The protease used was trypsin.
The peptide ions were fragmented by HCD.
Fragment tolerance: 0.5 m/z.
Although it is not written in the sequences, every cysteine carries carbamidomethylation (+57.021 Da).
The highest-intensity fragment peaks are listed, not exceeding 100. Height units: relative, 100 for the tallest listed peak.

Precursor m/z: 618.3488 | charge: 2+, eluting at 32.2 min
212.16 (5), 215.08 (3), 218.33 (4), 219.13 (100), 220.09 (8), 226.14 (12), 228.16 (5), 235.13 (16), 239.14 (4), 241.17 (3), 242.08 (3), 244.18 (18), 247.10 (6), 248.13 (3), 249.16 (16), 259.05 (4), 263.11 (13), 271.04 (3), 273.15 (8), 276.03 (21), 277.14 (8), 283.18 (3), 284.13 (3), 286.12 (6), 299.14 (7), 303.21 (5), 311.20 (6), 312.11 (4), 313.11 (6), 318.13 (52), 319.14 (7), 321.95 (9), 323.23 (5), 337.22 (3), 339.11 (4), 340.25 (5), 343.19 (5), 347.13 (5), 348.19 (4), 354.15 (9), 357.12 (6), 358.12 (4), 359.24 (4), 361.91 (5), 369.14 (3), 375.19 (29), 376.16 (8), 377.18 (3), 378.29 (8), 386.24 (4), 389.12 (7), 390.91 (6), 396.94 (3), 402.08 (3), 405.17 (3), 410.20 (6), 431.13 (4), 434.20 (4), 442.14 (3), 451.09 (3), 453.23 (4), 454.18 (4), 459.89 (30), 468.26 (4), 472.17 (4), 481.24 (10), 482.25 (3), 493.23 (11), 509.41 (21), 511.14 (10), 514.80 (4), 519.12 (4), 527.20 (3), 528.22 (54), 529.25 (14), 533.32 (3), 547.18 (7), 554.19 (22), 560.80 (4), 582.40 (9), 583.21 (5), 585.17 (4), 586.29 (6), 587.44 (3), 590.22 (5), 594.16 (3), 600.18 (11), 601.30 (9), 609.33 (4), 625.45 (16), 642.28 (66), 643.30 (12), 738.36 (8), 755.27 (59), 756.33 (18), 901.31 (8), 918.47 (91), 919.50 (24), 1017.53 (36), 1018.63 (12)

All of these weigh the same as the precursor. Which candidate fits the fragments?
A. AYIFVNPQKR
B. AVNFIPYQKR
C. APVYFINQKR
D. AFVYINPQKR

Candidate D.

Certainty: 0.99
Peak assignments: b2 = 219.13; y7 = 918.47; y5 = 642.28; y6 = 755.27; y4 = 528.22; b3 = 318.13; y8 = 1017.53; y7++ = 459.89; y7 isotope = 919.50; y8++ = 509.41; y6 isotope = 756.33; y4 isotope = 529.25; y5 isotope = 643.30; y8 isotope = 1018.63; b4 = 481.24; y5++ = 321.95; y6-NH3 = 738.36; y2-NH3 = 286.12; y2 = 303.21; a4 = 453.23; b4 isotope = 482.25